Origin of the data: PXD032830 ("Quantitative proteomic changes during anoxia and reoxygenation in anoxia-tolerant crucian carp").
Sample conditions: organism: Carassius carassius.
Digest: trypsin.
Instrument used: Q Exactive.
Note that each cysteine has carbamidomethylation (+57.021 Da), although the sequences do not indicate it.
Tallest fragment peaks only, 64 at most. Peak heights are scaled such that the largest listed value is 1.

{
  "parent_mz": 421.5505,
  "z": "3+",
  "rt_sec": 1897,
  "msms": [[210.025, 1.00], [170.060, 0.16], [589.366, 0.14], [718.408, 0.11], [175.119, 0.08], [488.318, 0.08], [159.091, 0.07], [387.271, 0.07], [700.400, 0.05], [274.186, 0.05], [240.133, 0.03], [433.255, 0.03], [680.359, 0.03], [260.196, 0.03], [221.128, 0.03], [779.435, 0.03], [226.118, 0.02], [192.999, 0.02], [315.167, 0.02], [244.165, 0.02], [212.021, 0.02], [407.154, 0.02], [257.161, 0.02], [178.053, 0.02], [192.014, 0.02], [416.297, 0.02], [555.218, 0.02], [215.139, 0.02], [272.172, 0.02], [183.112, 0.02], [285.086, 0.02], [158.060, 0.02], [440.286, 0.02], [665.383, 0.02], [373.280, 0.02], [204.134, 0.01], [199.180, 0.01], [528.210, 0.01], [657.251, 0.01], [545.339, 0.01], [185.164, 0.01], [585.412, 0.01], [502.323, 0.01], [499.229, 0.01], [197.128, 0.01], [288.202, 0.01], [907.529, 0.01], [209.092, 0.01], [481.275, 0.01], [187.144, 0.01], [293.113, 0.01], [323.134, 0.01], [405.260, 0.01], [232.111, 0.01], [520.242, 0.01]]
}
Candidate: WDDKETTLVR 99%
Chemical formula: C55H87N15O19 | Theoretical neutral mass: 1261.6303 Da | Error: -0.5 ppm | Explained intensity: 27% | Measured neutral mass: 1261.630 Da | Order not fixed by the main ion series: W1-K4
Ions assigned: 175.119 -> y1, 274.186 -> y2, 387.271 -> y3, 488.318 -> y4, 589.366 -> y5, 718.408 -> y6, 257.161 -> y2-NH3, 700.400 -> y6-H2O, 528.210 -> b4-NH3, 657.251 -> b5-NH3, 159.091 -> Imm-W
Probably co-isolated: LNEKNYELLK [z=3] - 260.196 -> y2, 373.280 -> y3, 502.323 -> y4, 665.383 -> y5, 907.529 -> y7